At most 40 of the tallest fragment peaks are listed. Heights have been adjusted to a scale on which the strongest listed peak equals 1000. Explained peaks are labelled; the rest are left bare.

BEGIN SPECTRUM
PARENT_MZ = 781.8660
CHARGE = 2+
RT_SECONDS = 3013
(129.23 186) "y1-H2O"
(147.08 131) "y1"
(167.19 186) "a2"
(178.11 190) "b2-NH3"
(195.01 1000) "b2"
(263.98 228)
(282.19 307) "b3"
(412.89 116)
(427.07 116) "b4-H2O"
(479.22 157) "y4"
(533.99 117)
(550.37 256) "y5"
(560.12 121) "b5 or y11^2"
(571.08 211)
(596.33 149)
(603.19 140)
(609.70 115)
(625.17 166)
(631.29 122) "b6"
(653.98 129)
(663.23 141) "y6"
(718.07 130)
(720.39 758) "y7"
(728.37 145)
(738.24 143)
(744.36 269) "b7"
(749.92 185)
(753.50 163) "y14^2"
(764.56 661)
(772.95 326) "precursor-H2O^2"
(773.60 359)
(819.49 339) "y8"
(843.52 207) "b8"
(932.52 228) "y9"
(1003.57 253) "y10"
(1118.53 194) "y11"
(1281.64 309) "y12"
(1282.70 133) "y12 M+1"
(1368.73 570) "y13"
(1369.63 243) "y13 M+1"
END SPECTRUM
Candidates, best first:
1. GHSYDALVGLAGC(cam)DK | 99%
Formula: C66H103N19O23S | Monoisotopic mass: 1561.7195 Da | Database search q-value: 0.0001 | Source protein: Dihydroxy-acid dehydratase (ilvD, A0A1P8QVI2) | Taxon: Methylorubrum extorquens

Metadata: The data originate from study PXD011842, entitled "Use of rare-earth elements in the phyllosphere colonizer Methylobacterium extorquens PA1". Taxonomy: Methylorubrum extorquens PA1. Conditions of this sample: strain: PA1; material: bacterial cells; setting: in planta (Arabidopsis thaliana phyllosphere). The sample was digested using trypsin. How were the spectra acquired? On Orbitrap Fusion, using HCD. MS2 resolution: low (0.5 m/z tolerance).